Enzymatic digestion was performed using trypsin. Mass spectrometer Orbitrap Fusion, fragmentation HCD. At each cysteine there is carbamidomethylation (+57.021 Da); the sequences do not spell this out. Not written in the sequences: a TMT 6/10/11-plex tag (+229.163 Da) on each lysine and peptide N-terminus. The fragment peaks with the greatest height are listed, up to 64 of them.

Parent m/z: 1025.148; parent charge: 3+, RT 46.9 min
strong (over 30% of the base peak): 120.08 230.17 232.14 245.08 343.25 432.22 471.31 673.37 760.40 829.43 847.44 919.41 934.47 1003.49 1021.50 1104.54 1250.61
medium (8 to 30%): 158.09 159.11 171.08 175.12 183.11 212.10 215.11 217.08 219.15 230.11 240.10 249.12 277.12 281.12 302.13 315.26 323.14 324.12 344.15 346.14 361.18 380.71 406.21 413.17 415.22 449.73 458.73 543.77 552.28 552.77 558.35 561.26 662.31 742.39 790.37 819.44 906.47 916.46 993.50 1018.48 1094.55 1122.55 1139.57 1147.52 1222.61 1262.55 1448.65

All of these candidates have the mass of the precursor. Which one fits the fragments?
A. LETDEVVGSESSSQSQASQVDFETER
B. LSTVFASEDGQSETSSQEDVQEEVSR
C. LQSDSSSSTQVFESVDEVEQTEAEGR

Choose C, LQSDSSSSTQVFESVDEVEQTEAEGR. Matched fragment ions of the b and y series: 2 for A, 3 for B and 22 for C.

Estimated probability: 99%
Interpreted peaks:
imm F 120.08
y1-NH3 158.09
y1 175.12
internal TQ-H2O 212.10
y2-NH3 215.11
internal ES 217.08
internal TQ 230.11
cleaved tag 230.17
y2 232.14
internal DE 245.08
internal FE-CO 249.12
internal FE 277.12
internal SVD 302.13
a1 315.26
b1 343.25
internal VDE 344.15
y3 361.18
y4 432.22
b2 471.31
b3 558.35
y5 561.26
y6 662.31
b4 673.37
b5-H2O 742.39
b5 760.40
y7 790.37
a6 819.44
b6-H2O 829.43
b6 847.44
a7 906.47
b7-H2O 916.46
y8 919.41
b7 934.47
a8 993.50
b8-H2O 1003.49
y9 1018.48
b8 1021.50
a9 1094.55
b9-H2O 1104.54
b9 1122.55
y10 1147.52
a10 1222.61
b10 1250.61
y11 1262.55
y13 1448.65